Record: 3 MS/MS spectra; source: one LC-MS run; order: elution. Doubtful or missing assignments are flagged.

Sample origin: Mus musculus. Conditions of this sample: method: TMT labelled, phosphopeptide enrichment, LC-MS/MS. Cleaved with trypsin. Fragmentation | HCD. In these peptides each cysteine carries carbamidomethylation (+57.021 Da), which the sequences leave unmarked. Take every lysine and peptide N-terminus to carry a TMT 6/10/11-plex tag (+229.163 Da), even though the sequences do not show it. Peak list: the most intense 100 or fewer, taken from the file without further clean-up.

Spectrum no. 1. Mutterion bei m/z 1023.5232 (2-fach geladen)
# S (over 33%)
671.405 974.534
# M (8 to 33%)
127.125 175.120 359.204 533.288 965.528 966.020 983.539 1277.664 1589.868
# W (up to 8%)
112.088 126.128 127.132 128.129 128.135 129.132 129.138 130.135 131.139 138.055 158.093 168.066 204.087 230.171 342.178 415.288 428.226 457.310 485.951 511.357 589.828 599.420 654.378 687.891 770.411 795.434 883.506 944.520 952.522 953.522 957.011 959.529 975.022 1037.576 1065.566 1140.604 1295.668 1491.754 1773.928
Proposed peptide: ARVDHGAEIITQS[Phospho]PSR
ID confidence: 85%
Also possible: ARVDHGAEIIT[Phospho]QSPSR, probability 15%
Too few site-determining ions to place the modification firmly.
Chemical formula: C80[13C]4H142N26[15N]O30P
Mass error: +3.0 ppm
Bond coverage: 6 of 15
Protein's organism: Mus musculus
Measured neutral mass: 2045.032 Da
Labelled peaks (top candidate): 112.09: imm. R-NH3, 126.13: reporter ion, 127.13: reporter ion, 127.13: reporter ion, 128.13: reporter ion, 128.14: reporter ion, 129.13: reporter ion, 129.14: reporter ion, 130.14: reporter ion, 131.14: reporter ion, 158.09: y1-NH3, 175.12: y1, 230.17: whole tag, 342.18: y3-NH3, 359.20: y3, 428.23: y4-H3PO4, 457.31: b2, 533.29: b8 2+, 589.83: b9 2+, 654.38: b4-NH3, 671.41: b4, 687.89: b11-H2O 2+, 770.41: y7-H3PO4, 795.43: b13-H3PO4 2+, 883.51: y8-H3PO4, 974.53: p-H3PO4 2+, 1037.58: a8, 1065.57: b8, 1140.60: y11-H3PO4, 1277.66: y12-H3PO4, 1491.75: y14-H3PO4, 1589.87: b13-H3PO4

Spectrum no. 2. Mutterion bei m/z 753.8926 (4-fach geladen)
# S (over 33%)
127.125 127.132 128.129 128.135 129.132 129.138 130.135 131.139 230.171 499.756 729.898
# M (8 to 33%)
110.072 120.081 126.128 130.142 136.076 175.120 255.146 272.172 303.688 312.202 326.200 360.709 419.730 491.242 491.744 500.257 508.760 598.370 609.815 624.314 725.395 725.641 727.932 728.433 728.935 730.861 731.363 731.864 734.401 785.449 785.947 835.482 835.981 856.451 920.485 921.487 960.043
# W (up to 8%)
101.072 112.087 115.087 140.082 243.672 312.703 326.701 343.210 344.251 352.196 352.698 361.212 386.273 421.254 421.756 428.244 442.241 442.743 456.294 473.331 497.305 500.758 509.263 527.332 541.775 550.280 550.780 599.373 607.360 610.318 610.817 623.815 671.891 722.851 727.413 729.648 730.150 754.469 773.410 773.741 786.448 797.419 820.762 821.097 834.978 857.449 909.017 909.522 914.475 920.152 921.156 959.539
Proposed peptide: RQHS[Phospho]YDTFVDLQKEEAALAPR
ID confidence: 99%
Chemical formula: C124[13C]8H209N34[15N]2O42P
Mass error: +4.7 ppm
Bond coverage: 14 of 20
Protein's organism: Mus musculus
Measured neutral mass: 3011.541 Da
Labelled peaks: 101.07: imm. Q, 110.07: imm. H, 112.09: imm. R-NH3, 120.08: imm. F, 126.13: reporter ion, 127.13: reporter ion, 127.13: reporter ion, 128.13: reporter ion, 128.14: reporter ion, 129.13: reporter ion, 129.14: reporter ion, 130.14: reporter ion, 130.14: reporter ion, 131.14: reporter ion, 136.08: imm. Y, 175.12: y1, 230.17: whole tag, 255.15: y2-NH3, 272.17: y2, 326.20: b3 2+, 326.70: b3 2+ isotope, 343.21: y3, 360.71: b4-H3PO4 2+, 361.21: b4-H3PO4 2+ isotope, 386.27: b1, 419.73: y8-H2O 2+, 442.24: b5-H3PO4 2+, 442.74: b5-H3PO4 2+ isotope, 456.29: y4, 497.31: b2-NH3, 499.76: b6-H3PO4 2+, 500.26: b6-H3PO4 2+ isotope, 500.76: b6-H3PO4 2+ 2nd isotope, 527.33: y5, 550.28: b7-H3PO4 2+, 550.78: b7-H3PO4 2+ isotope, 598.37: y6, 599.37: y6 isotope, 607.36: y9 2+, 623.82: b8-H3PO4 2+, 624.31: b8-H3PO4 2+ isotope, 727.41: y7, 727.93: y11 2+, 728.43: y11 2+ isotope, 728.94: y11 2+ 2nd isotope, 730.86: b10-H3PO4 2+, 731.36: b10-H3PO4 2+ isotope, 731.86: b10-H3PO4 2+ 2nd isotope, 785.45: y12 2+, 785.95: y12 2+ isotope, 786.45: y12 2+ 2nd isotope, 834.98: y13 2+, 835.48: y13 2+ isotope, 835.98: y13 2+ 2nd isotope, 856.45: y8, 857.45: y8 isotope

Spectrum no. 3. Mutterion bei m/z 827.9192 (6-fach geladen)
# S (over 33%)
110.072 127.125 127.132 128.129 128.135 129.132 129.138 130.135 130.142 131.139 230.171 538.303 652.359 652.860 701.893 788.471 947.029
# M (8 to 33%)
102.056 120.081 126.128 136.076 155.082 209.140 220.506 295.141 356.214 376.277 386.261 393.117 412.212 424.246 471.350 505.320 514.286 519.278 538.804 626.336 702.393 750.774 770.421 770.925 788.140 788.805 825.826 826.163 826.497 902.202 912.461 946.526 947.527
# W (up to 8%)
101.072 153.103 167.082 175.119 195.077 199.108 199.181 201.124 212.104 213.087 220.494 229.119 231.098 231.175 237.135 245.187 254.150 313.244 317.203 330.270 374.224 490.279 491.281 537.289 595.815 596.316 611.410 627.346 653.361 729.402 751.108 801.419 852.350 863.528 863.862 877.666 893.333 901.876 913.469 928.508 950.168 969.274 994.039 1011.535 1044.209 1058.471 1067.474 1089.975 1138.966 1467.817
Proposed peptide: GS[Phospho]YM[Oxidation]EVEDNRS[Phospho]QVETEDLILKPGVVHVIDIDRGEEK
ID confidence: 75%
Also possible: GS[Phospho]YM[Oxidation]EVEDNRSQVET[Phospho]EDLILKPGVVHVIDIDRGEEK, probability 5%; GSY[Phospho]M[Oxidation]EVEDNRS[Phospho]QVETEDLILKPGVVHVIDIDRGEEK, probability 5%
Too few site-determining ions to place the modification firmly.
Protein's organism: Mus musculus
Measured neutral mass: 4961.472 Da
Labelled peaks (top candidate): 101.07: imm. Q, 102.06: imm. E, 110.07: imm. H, 126.13: reporter ion, 127.13: reporter ion, 127.13: reporter ion, 128.13: reporter ion, 128.14: reporter ion, 129.13: reporter ion, 129.14: reporter ion, 130.14: reporter ion, 130.14: reporter ion, 131.14: reporter ion, 136.08: imm. Y, 155.08: internal PG, 201.12: internal EV-CO, 209.14: internal VH-CO, 213.09: internal ET-H2O, 229.12: internal EV, 230.17: whole tag, 231.10: internal ET, 231.18: whole tag isotope, 237.14: internal VH, 254.15: internal PGV, 356.21: b2-H3PO4, 376.28: y1, 424.25: y5 2+, 471.35: internal LK, 490.28: internal PGVVH, 505.32: y2, 519.28: b3-H3PO4, 538.30: y7 2+, 538.80: y7 2+ isotope, 595.82: y8 2+, 596.32: y8 2+ isotope, 611.41: internal KPGV, 652.36: y9 2+, 652.86: y9 2+ isotope, 653.36: y9 2+ 2nd isotope, 701.89: y10 2+, 702.39: y10 2+ isotope, 770.42: y11 2+, 770.93: y11 2+ isotope, 788.14: y17 3+, 788.47: y17 3+ isotope, 788.81: y17 3+ 2nd isotope, 825.83: y18 3+, 826.16: y18 3+ isotope, 826.50: y18 3+ 2nd isotope, 852.35: b12-H3PO4 2+, 863.53: y19 3+, 863.86: y19 3+ isotope, 893.33: b5, 901.88: y20 3+, 946.53: y15 2+, 1138.97: b17-H3PO4 2+